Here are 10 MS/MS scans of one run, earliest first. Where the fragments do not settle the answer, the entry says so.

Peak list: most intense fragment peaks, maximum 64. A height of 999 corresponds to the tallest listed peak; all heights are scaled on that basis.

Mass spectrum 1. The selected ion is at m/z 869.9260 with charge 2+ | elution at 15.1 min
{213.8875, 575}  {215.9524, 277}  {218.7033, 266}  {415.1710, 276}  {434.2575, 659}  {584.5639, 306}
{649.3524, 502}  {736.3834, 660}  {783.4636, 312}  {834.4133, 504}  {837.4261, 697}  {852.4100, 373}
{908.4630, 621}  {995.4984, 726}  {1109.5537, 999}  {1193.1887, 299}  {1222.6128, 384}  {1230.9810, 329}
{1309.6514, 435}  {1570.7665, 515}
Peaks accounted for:
- y3, 434.2575
- y5, 649.3524
- y6, 736.3834
- y16++, 834.4133
- y7, 837.4261
- y8, 908.4630
- y9, 995.4984
- y10, 1109.5537
- y11, 1222.6128
- y12, 1309.6514
- y15, 1570.7665
Match: APSSSSLNSATSSQSK(+72.02)K - 80% / APSSSSLNSATSSQSKK(+72.02) - 5%
The site of the modification is ambiguous.

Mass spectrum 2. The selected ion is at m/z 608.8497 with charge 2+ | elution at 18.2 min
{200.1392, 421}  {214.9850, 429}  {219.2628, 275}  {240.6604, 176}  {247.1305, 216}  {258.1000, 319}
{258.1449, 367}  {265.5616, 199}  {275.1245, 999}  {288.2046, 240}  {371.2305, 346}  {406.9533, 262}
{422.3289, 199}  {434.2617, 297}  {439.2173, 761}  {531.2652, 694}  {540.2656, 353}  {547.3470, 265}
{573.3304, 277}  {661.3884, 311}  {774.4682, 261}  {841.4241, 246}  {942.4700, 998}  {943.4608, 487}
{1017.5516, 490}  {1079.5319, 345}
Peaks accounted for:
- b2, 200.1392
- y3, 434.2617
- y4, 547.3470
- y9++, 573.3304
- y5, 661.3884
- y6, 774.4682
- y8, 1017.5516
Match: AKENLNLSK(+72.02)K - 80% / AKENLNLSKK(+72.02) - 5%
The site of the modification is ambiguous.

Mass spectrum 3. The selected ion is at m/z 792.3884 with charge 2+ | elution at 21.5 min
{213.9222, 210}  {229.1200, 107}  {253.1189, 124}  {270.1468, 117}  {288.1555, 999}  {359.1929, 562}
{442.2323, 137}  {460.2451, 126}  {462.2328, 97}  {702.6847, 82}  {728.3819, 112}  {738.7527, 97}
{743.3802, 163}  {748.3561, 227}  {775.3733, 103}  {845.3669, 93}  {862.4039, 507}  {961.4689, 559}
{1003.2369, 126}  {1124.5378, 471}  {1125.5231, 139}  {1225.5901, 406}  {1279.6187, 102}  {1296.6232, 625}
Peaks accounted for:
- b2-H2O, 270.1468
- b2, 288.1555
- b3, 359.1929
- b4-H2O, 442.2323
- b4, 460.2451
- y4, 462.2328
- y7, 748.3561
- y8-NH3, 845.3669
- y8, 862.4039
- y9, 961.4689
- y10, 1124.5378
- y11, 1225.5901
- y12, 1296.6232
Match: SK(+72.02)ATYVNSQATGER - 90%
Bond coverage: 7 of 13
Order not shown by the fragments: S1-K2, S8-A10, T11-R14

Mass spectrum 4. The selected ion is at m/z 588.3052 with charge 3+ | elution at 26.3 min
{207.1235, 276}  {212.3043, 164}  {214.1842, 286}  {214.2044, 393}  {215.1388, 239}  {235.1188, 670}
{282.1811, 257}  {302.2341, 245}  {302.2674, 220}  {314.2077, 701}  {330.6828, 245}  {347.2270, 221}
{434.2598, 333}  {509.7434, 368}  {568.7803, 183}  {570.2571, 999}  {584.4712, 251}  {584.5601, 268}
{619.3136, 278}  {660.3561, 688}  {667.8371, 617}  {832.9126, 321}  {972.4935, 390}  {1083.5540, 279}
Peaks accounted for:
- b3-H2O, 282.1811
- y5++, 330.6828
- y2, 347.2270
- y3, 434.2598
- y11++, 619.3136
- y5, 660.3561
- y12++, 667.8371
- y9, 972.4935
Match: VSLEPHQGPGTPESK(+72.02)K - 35%

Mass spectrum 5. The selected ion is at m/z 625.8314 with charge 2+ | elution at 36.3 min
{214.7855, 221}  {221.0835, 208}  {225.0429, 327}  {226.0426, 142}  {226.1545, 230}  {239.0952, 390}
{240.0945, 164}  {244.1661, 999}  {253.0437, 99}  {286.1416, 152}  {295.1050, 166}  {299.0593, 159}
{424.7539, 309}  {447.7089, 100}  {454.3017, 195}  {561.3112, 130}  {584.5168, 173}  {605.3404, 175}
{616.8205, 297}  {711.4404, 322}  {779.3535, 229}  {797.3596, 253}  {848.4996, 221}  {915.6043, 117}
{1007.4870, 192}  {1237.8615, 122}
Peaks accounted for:
- y2-H2O, 226.1545
- y2, 244.1661
- y7++, 424.7539
- b7++, 447.7089
- y4, 454.3017
- y9++, 561.3112
- prec-H2O++, 616.8205
- y6, 711.4404
- b6-H2O, 779.3535
- b6, 797.3596
- y7, 848.4996
- b8, 1007.4870
Match: ESWHGK(+72.02)PLPK - 75%

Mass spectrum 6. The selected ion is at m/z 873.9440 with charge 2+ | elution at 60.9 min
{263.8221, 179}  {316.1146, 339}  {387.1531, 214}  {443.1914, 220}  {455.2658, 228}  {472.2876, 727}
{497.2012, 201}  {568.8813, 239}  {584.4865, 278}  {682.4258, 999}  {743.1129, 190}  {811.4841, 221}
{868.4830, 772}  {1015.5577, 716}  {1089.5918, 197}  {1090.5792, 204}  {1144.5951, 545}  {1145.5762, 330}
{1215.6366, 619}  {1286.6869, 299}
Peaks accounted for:
- b5-H2O, 443.1914
- y3-NH3, 455.2658
- y3, 472.2876
- y5, 682.4258
- y7, 868.4830
- y8, 1015.5577
- y9, 1144.5951
- y10, 1215.6366
- y11, 1286.6869
Match: SASNTAAEFGEPLPK(+72.02)R - 40%

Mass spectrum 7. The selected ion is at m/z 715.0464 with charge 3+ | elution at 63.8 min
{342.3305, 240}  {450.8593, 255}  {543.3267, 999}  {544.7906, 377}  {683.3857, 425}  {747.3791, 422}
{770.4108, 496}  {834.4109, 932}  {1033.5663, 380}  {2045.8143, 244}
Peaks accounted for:
- y4, 543.3267
- y6-CH4SO, 683.3857
- y6, 747.3791
- y7-CH4SO, 770.4108
- y7, 834.4109
- b10, 1033.5663
Match: VKPQPPLSDAYLSGM(+15.99)PAK(+72.02)R - 40%

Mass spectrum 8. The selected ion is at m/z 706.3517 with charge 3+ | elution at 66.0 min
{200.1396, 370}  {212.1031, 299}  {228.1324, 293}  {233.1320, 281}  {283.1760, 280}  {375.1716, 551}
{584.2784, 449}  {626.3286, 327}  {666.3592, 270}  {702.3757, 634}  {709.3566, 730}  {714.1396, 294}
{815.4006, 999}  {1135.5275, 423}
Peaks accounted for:
- a2, 200.1396
- b2, 228.1324
- int GPK, 283.1760
- b3, 375.1716
- y5, 666.3592
- y12++, 709.3566
- y14++, 815.4006
- y9, 1135.5275
Match: NLM(+15.99)LPDGPKPQEDGSFK(+72.02)R - 30%

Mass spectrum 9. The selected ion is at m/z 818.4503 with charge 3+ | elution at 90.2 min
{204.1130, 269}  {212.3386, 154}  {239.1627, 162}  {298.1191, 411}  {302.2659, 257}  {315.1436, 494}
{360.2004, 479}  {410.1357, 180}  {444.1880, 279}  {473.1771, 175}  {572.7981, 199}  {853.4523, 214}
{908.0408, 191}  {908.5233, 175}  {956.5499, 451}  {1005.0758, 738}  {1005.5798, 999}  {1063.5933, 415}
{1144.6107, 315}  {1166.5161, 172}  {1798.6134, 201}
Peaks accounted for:
- b2-NH3, 298.1191
- b2, 315.1436
- y3, 360.2004
- b3, 444.1880
- b9-H2O++, 572.7981
- y8, 853.4523
- y16++, 908.0408
- y17++, 956.5499
- y18++, 1005.0758
- y18++ M+1, 1005.5798
- y10, 1063.5933
Match: WQEPPPVK(+72.02)QVKPLPAPLDGQR with an M+1 precursor - 20% / WQEPPPVKQVK(+72.02)PLPAPLDGQR with an M+1 precursor - 20%
The site of the modification is ambiguous.

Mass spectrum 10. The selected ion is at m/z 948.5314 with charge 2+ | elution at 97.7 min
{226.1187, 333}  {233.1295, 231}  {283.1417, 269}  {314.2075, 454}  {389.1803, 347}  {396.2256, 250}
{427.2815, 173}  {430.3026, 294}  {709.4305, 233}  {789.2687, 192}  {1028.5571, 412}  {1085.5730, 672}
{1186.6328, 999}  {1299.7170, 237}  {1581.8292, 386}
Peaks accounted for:
- int PQ, 226.1187
- int GPQ, 283.1417
- b2, 314.2075
- int GPQI, 396.2256
- y4, 430.3026
- b6, 709.4305
- y10, 1028.5571
- y11, 1085.5730
- y12, 1186.6328
- y13, 1299.7170
- y16, 1581.8292
Match: LK(+72.02)GPQITGPSLEGDLGLK with an M+1 precursor - 40%

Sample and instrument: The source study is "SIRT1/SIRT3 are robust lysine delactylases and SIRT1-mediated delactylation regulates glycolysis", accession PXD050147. Species of origin: Homo sapiens. The sample: strain: HepG2; material: cells; health: hepatoblastoma; genotype: SIRT1 knockout; extract: lysine lactylation peptide enrichment (pan anti-Kla). Protease: trypsin. Instrument: Q Exactive HF, HCD.